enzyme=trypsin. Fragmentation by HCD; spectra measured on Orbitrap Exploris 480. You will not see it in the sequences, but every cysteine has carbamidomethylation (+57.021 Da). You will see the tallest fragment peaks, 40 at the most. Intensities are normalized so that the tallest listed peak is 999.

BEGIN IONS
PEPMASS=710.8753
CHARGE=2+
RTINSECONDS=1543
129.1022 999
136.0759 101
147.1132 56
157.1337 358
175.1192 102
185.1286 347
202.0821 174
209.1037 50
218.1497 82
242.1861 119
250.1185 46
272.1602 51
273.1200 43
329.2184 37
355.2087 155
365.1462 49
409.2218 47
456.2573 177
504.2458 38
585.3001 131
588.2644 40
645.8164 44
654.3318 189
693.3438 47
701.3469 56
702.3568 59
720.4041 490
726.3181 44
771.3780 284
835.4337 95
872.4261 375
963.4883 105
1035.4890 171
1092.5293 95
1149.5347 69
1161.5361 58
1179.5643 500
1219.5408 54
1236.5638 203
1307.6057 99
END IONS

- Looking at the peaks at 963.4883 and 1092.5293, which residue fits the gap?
  A difference of 129.0410 is observed; it matches glutamate (E), residue mass 129.0426.

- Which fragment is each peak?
  175.1192 y1 | 409.2218 y3 | 720.4041 y6 | 835.4337 y7 | 963.4883 y8 | 1092.5293 y9 | 1179.5643 y10 | 654.3318 y11^2+ | 242.1861 b2 | 329.2184 b3 | 701.3469 b6 | 645.8164 y11-17^2+ | 702.3568 precursor-17^2+ | 136.0759 imm Y

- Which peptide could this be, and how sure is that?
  {"IKSEQDPTLAYR": 0.99}

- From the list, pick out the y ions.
  y1, y3, y6, y7, y8, y9, y10 and y11.

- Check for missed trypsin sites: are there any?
  1, C-terminal to K2.

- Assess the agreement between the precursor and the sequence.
  Error in ppm: +0.2 (calculated m/z 710.8752).

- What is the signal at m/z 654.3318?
  Identity of m/z 654.3318: y11^2+ - the last 11 residues (KSEQDPTLAYR), charge 2+.